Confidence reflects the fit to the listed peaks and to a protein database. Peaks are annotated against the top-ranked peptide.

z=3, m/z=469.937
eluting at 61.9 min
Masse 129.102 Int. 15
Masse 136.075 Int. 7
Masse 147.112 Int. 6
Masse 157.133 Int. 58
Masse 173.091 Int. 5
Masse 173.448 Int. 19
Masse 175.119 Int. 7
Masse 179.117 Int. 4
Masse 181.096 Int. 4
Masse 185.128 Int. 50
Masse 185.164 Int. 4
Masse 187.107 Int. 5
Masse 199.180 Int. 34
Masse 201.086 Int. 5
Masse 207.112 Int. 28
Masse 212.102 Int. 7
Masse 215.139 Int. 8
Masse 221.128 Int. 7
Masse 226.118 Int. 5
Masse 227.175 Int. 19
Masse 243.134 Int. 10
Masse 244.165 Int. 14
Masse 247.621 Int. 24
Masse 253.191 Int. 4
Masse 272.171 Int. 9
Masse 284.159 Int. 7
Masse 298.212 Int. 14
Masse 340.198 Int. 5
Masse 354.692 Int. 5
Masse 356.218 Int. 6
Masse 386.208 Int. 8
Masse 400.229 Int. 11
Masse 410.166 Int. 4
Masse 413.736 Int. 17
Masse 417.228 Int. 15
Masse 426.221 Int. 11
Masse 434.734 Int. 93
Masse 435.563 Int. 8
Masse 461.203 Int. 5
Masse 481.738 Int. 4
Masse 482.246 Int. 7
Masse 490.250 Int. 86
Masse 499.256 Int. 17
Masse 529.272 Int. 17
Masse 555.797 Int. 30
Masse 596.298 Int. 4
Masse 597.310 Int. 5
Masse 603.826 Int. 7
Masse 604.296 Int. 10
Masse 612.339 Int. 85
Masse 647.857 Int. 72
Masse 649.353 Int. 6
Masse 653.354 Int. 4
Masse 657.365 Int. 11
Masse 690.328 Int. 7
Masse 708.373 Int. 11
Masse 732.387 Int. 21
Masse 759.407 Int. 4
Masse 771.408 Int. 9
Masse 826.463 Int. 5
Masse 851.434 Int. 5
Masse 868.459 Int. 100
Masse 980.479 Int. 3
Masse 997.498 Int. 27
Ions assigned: 175.119 (y1), 272.171 (y2), 400.229 (y3), 529.272 (y4), 657.365 (y5), 771.408 (y6), 386.208 (y6++), 868.459 (y7), 434.734 (y7++), 997.498 (y8), 499.256 (y8++), 555.797 (y9++), 612.339 (y10++), 647.857 (y11++), 185.128 (b2), 298.212 (b3), 851.434 (y7-NH3), 426.221 (y7-NH3++), 980.479 (y8-NH3), 490.250 (y8-H2O++), 603.826 (y10-NH3++), 157.133 (a2), 199.180 (LI-CO internal), 212.102 (PN internal), 215.139 (IE-CO internal), 226.118 (QP internal), 227.175 (LI internal), 243.134 (IE internal), 340.198 (PNK internal), 356.218 (LIE internal)
Plausible peptides: {"LALIEPNKEQPR": "secure"}
Modified residues: none; Formula: C62H106N18O19; Backbone bonds with an ion: 11 of 11; Precursor neutral mass: 1406.789 Da

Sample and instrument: The sample: material: cell lysate; treatment: vehicle (DMSO); time: 4 h. Protein cleavage by trypsin. For these measurements the instrument was Orbitrap Fusion.